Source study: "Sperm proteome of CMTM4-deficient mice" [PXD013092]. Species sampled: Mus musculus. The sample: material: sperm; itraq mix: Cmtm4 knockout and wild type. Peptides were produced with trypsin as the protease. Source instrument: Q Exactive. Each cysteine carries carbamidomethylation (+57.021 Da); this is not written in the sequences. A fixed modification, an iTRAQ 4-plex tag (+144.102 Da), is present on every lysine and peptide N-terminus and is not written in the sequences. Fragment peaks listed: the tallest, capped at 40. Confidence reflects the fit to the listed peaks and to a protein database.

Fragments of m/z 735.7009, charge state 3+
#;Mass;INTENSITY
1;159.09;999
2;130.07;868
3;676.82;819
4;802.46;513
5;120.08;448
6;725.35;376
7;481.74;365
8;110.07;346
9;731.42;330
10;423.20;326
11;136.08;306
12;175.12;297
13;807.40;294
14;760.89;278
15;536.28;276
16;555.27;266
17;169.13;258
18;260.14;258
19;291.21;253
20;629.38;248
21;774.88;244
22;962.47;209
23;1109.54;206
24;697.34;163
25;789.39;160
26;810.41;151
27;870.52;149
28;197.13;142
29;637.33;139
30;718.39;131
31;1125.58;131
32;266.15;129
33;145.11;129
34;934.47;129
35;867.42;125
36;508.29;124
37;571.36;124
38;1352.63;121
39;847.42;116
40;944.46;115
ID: DYITSTHFWGPVANWGLP, 99%
Mods: only the fixed ones
Formula: C103[13C]3H145N24[15N]O27
Calculated mass: 2204.0813 Da
Share of listed intensity explained: 65%
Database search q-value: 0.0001
From protein: Mitochondrial pyruvate carrier (Gm4984, A0ABJ3HKL2)
Protein positions: 22-39
Organism: Mus musculus
Peptide ends: one end was not made by the enzyme
Annotated peaks:
b1+	260.14
b2+	423.20
b3+	536.28
b4+	637.33
b7+	962.47
b7++	481.74
b8+	1109.54
b8++	555.27
b10+	1352.63
b10++	676.82
b11++	725.35
b12++	774.88
b13++	810.41
b14++	867.42
b6-H2O+	807.40
b7-H2O+	944.46
a3+	508.29
a7+	934.47
int PV-CO	169.13
int PV	197.13
imm. H	110.07
imm. F	120.08
imm. Y	136.08
imm. W	159.09
tag ion	145.11